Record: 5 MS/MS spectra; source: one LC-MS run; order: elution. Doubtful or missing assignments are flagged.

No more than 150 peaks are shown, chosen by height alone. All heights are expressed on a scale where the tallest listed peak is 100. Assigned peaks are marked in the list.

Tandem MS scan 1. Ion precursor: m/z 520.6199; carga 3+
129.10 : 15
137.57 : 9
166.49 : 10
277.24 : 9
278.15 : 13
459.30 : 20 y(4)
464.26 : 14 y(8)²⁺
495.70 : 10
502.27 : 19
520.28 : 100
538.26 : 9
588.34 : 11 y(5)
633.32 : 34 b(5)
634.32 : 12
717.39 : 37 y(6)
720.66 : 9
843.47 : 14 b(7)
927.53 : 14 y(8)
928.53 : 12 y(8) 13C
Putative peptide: KEEFVPIEEGKVR
Estimated confidence: 90%

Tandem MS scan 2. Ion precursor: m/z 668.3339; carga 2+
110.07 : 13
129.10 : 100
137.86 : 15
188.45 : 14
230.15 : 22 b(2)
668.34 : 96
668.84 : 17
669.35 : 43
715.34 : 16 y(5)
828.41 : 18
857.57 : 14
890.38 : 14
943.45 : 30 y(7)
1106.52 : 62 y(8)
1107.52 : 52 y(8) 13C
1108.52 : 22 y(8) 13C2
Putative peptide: TKYDLDYYVR
Estimated confidence: 90%

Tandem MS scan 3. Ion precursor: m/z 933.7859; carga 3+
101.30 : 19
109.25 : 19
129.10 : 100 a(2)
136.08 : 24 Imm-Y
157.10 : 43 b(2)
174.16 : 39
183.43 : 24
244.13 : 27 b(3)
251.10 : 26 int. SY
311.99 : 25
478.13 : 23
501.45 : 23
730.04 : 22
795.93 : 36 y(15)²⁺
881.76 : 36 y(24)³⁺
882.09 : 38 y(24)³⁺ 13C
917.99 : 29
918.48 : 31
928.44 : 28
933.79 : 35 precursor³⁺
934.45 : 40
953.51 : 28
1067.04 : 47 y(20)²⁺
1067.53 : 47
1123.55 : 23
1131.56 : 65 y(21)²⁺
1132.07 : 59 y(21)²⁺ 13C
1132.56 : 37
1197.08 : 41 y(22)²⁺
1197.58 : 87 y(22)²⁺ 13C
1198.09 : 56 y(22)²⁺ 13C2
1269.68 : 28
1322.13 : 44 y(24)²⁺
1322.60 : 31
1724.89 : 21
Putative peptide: GVSYMENNAGWHGKGPNAEQVEIALK
Estimated confidence: 60%

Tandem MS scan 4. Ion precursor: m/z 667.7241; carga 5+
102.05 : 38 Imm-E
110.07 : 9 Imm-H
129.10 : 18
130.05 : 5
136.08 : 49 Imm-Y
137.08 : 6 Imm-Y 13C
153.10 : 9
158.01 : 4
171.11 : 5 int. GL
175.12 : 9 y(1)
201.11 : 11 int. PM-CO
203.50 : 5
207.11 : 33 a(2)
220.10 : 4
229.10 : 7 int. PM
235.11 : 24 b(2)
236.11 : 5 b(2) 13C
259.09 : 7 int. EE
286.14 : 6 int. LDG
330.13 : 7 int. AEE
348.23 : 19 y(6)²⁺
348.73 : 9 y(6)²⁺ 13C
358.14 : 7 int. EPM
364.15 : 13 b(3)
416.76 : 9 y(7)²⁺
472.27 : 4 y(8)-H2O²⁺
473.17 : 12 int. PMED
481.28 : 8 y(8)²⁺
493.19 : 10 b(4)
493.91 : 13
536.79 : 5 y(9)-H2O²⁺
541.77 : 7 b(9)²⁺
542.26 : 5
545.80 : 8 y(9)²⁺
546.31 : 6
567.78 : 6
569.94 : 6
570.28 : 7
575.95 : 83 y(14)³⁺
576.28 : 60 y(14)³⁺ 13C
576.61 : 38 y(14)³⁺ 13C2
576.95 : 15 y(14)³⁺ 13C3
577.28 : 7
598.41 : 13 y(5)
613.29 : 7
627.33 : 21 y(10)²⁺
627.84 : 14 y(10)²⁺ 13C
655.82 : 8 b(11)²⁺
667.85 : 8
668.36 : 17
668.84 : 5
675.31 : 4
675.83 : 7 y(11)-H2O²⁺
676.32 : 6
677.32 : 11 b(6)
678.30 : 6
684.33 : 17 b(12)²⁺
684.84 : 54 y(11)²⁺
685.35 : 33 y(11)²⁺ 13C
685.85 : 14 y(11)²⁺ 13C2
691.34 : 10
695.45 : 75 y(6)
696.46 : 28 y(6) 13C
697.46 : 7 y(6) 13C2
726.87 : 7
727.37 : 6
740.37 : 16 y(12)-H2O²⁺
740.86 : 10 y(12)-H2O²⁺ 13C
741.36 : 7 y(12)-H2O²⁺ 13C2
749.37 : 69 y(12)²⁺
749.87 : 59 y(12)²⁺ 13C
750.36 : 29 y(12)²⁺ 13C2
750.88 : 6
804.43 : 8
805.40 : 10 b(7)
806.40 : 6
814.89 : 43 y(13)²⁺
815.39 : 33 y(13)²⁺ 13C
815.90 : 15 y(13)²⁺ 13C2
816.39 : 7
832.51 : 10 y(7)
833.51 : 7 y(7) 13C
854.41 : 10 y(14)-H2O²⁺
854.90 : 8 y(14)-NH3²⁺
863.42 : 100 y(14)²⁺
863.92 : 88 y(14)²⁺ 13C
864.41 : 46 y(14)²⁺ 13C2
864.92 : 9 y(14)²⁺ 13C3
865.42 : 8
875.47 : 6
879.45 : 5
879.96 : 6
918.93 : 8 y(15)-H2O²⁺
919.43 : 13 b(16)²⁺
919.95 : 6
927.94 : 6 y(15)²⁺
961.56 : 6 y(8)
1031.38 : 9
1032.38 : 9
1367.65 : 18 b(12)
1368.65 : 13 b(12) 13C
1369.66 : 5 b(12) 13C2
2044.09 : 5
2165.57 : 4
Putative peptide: YAEEALKYNLDGLEPMEDYEEHPPKVVR
Estimated confidence: 99%

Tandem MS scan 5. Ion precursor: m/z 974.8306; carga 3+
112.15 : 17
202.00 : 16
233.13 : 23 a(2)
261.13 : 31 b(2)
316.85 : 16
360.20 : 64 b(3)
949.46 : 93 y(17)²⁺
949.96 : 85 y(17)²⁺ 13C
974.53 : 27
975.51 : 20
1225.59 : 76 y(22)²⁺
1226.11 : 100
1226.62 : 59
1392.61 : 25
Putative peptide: M(ox)LVIPNIIDPSVPIGRDDSENVEVER
Estimated confidence: 60%

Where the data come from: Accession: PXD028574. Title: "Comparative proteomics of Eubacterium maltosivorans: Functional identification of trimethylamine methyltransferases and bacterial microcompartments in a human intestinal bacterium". The sample material stems from Eubacterium maltosivorans. Cell pellets were sonicated, reduced (DTT), denatured (urea), alkylated (acrylamide), cleaned up by PAC on speedbeads, trypsin-digested overnight; peptides analysed by nanoLC-MS/MS on an Orbitrap Exploris 480. Recorded for this sample: material: cells; medium: basal medium with 2.5 g/L peptone and 2.5 g/L yeast extract; time: late exponential phase. Digestion of the proteins employed trypsin. Setup: Orbitrap Exploris 480, HCD.